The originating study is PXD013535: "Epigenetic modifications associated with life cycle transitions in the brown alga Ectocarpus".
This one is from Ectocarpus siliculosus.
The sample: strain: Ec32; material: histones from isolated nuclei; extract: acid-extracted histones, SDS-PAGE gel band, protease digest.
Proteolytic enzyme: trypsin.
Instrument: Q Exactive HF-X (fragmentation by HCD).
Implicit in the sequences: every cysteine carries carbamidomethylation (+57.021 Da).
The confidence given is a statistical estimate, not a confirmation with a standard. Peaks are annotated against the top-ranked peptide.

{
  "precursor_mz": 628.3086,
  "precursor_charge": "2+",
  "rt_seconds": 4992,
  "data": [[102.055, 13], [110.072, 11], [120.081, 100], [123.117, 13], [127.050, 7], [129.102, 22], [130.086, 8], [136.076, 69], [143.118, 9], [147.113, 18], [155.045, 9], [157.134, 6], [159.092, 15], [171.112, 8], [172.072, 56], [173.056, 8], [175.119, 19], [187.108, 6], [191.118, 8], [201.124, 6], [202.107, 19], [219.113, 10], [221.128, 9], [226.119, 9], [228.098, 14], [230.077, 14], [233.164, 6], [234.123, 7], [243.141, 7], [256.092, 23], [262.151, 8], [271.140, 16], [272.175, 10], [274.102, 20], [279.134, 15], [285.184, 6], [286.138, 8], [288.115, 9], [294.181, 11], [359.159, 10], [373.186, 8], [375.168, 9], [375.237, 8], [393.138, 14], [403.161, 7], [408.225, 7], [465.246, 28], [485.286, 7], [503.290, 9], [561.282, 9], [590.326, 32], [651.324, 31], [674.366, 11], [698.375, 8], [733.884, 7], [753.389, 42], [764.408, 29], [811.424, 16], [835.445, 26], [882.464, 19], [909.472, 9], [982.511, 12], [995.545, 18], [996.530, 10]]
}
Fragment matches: imm F at 120.081; y1-H2O at 129.102; y1-NH3 at 130.086; y1 at 147.113; b2-H2O at 155.045; imm W at 159.092; b2 at 173.056; b3-H2O at 256.092; b3 at 274.102; y2 at 294.181; b4-H2O at 403.161; y3 at 408.225; y4 at 465.246; y5 at 651.324; y6 at 764.408; y7 at 835.445; y8 at 982.511
Matches: {"DGTFALWGNFK": "confident, 99%"}
Formula: C60H82N14O16 | Theoretical neutral mass: 1254.6033 Da | Taxon: Ectocarpus siliculosus | Residues the ladder does not order: D1-G2
Probable second peptide in the scan: NDYFSDFSGVYSQISR, charge 3, m/z 628.95; its peaks: y1 at 175.119; b2 at 230.077; y2 at 262.151; y3 at 375.237; b3 at 393.138; y4 at 503.290; y5 at 590.326; y6 at 753.389; y8 at 909.472